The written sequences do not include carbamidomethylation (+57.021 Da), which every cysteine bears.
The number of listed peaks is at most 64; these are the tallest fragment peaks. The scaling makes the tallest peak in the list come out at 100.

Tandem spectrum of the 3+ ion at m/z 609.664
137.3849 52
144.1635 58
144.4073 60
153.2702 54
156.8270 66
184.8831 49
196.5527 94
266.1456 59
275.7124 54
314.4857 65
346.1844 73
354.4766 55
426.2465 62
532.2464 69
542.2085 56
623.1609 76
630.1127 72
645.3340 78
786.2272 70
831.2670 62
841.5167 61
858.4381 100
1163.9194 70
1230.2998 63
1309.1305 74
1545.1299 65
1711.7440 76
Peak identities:
y3 346.1844
y5 532.2464
y6 645.3340
y8 858.4381
b3-H2O 266.1456
Candidate peptides:
1. VSPMTINLINVLADNGR (good, 90%)
Formula: C78H135N23O25S | Theoretical neutral mass: 1825.9720 Da | Share of listed intensity explained: 21% | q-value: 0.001 | Neutral mass: 1825.970 Da

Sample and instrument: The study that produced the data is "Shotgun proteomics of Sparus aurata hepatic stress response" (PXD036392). Organism of origin: Sparus aurata. Sample conditions: material: liver; trial: net handling; time: 45 days. Protease used: trypsin. Source instrument: Q Exactive.